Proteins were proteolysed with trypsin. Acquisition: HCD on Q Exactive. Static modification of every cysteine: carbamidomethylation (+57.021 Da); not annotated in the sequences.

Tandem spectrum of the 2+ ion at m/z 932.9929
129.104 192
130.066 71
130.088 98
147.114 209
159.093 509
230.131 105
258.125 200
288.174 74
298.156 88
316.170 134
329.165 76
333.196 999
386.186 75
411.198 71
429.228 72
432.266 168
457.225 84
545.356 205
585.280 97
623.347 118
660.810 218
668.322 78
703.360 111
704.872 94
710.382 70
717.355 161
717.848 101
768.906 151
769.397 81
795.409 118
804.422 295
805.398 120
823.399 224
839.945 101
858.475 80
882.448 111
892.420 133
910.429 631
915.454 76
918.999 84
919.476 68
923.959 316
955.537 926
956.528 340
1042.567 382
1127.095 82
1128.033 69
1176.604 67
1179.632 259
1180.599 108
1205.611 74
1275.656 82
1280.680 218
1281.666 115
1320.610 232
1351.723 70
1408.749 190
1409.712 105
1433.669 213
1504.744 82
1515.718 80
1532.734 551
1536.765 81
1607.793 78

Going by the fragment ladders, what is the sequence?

Given a precursor m/z of 932.9929 and a charge of 2+, the neutral mass equals 1863.971 Da.

y ions: C-terminus first, starting mass water plus a proton (19.018):
y1 147.114: +128.096 = K
y2 333.196: +186.082 = W
y3 432.266: +99.070 = V
y4 545.356: +113.090 = L/I
y? 858.475: +313.119 = a stretch that the mass alone does not identify
y? 955.537: +97.062 = P
y? 1042.567: +87.030 = S
y? 1179.632: +137.065 = H
y? 1280.680: +101.048 = T
y? 1351.723: +71.043 = A
y? 1408.749: +57.026 = G
Intact peptide (MH+) less the final y ion: 456.23 = a stretch that the mass alone does not identify

The b ions, taken from the N-terminus, build up from a proton (1.007):
b2 258.125: +257.118 = possibly A + W, or E + K, or E + Q
b3 329.165: +71.040 = A
b4 386.186: +57.021 = G
b5 457.225: +71.039 = A
b? 585.280: +128.055 = possibly Q, or A + G
b? 823.399: +238.119 = possibly H + T
b? 910.429: +87.030 = S
b? 1320.610: +410.181 = a stretch that the mass alone does not identify

Partial sequence: [257.118]AGAGATHSP[313.119]LVWK. Mass does not tell L from I, so L stands for either.

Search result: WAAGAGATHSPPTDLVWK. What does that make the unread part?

Gap 257.118 -> WA (257.116)
Gap 313.119 -> PTD (313.127)
Total: 1863.927 Da calculated, 1863.971 Da from the precursor.

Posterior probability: 0.90
Annotated peaks: 129.104 = y1-H2O; 130.088 = y1-NH3; 147.114 = y1; 159.093 = imm. W; 230.131 = a2; 258.125 = b2; 316.170 = y2-NH3; 329.165 = b3; 333.196 = y2; 386.186 = b4; 429.228 = a5; 432.266 = y3; 457.225 = b5; 545.356 = y4; 585.280 = b7; 623.347 = internal-PPTDLV; 660.810 = b14++; 668.322 = b8-H2O; 704.872 = y13++; 717.355 = b15++; 768.906 = y15++; 795.409 = y16-H2O++; 804.422 = y16++; 823.399 = b9; 839.945 = y17++; 858.475 = y7; 892.420 = b10-H2O; 910.429 = b10; 955.537 = y8; 1042.567 = y9; 1179.632 = y10; 1280.680 = y11; 1320.610 = b14; 1351.723 = y12; 1408.749 = y13